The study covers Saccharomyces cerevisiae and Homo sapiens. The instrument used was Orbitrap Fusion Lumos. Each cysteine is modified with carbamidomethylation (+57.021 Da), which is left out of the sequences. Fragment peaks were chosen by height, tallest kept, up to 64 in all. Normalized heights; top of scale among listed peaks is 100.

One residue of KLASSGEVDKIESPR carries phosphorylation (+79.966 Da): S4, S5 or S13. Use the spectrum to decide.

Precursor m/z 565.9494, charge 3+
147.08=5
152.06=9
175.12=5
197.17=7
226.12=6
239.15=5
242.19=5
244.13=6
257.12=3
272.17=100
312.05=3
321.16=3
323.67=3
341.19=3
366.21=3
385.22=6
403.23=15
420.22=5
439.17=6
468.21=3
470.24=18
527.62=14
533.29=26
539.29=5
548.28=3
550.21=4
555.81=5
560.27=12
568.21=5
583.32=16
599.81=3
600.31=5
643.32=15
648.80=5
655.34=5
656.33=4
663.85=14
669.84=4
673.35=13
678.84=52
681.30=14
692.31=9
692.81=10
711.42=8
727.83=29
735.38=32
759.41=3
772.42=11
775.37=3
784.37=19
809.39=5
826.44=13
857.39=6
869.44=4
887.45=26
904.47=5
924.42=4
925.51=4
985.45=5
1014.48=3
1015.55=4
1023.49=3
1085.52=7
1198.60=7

The site that agrees with b7 at 673.35, y5 at 681.30 and b9 at 887.45 is S13 and not S5. Evidence: b7 at 673.35, y5 at 681.30 and b9 at 887.45. Fits S13. Does not fit S4. So it is S13: KLASSGEVDKIES(+79.97)PR.

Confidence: very high, 99%
What each peak is:
ion	m/z
y2	272.17
y13-H3PO4^2	678.84
y14-H3PO4^2	735.38
y13^2	727.83
prec-H3PO4^3	533.29
b9	887.45
y14^2	784.37
y4-H3PO4	470.24
y5-H3PO4	583.32
y12-H3PO4^2	643.32
b13-H3PO4^2	663.85
y5	681.30
b7	673.35
y7-H3PO4	826.44
prec-NH3^3	560.27
b8	772.42
y12^2+i	692.81
y12^2	692.31
y6-H3PO4	711.42
y11-H3PO4	1198.60
y3	439.17
int. DK	244.13
y4	568.21
b2	242.19
b7-H2O	655.34
y1	175.12
y6	809.39
y11-H3PO4^2+i	600.31
b11-H2O^2	555.81
y11^2	648.80
y7	924.42
y8-H3PO4	925.51
y4-H2O	550.21
b7-NH3	656.33
b9-H2O	869.44
b10	1015.55
y14-H2O^2	775.37
y11-H3PO4^2	599.81
y8	1023.49
y3-H3PO4	341.19